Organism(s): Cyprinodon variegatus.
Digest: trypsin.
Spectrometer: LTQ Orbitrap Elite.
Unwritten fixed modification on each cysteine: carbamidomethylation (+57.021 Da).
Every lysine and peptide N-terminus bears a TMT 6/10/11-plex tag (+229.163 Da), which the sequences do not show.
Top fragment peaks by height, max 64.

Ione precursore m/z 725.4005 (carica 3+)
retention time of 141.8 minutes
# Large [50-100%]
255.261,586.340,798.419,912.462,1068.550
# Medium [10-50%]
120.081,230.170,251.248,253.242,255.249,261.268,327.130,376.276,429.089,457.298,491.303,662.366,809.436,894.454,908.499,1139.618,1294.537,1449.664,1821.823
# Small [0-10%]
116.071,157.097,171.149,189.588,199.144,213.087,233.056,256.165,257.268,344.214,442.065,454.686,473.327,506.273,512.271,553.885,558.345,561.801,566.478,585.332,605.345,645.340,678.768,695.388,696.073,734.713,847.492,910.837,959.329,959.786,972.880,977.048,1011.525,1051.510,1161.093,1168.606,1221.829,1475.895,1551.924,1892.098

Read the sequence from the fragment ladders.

The neutral mass is 2173.180 Da for the 3+ precursor at m/z 725.4005.

Starting from water plus a proton (19.018), the y series reads from the C-terminus:
y1 376.276: +357.258 = K(+229.16)
y2 491.303: +115.027 = D
y3 605.345: +114.042 = N
y4 662.366: +57.021 = G
y5 809.436: +147.070 = F
y6 908.499: +99.063 = V
Taking the last y ion from MH+ leaves 1265.69 = a gap (residues unknown)

b series, reading in from the N-terminus, initial value a proton (1.007):
b1 344.214: +343.207 = N with the terminal +229.16
b2 457.298: +113.084 = L/I
b3 586.340: +129.042 = E
b5 798.419: +212.079 = a gap that may be D + P (this step gives no order)
b6 912.462: +114.043 = N
b7 1011.525: +99.063 = V
b8 1068.550: +57.025 = G

Across the two ladders, b 1068.550 to the complement of y 908.499: 198.15 = possibly V + V

What the steps support is NLE{212.079}NVG{198.15}VFGNDK; they leave the rest open. I and L are not distinguished.

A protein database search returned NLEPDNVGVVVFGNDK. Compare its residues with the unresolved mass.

212.079: PD, 212.080 by calculation
198.15: VV, 198.137 by calculation
Peptide mass: 2173.178 Da (calculated).

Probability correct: 99%
Peak annotations: 586.340 -> b3; 912.462 -> b6; 1068.550 -> b8; 798.419 -> b5; 230.170 -> cleaved tag; 809.436 -> y5; 662.366 -> y4; 327.130 -> PDN internal; 376.276 -> y1; 908.499 -> y6; 457.298 -> b2; 120.081 -> F immonium; 491.303 -> y2; 894.454 -> b6-18; 605.345 -> y3; 171.149 -> VV-28 internal; 344.214 -> b1; 1011.525 -> b7; 157.097 -> VG internal; 213.087 -> PD internal; 645.340 -> y4-17; 256.165 -> VGV internal; 558.345 -> a3; 199.144 -> VV internal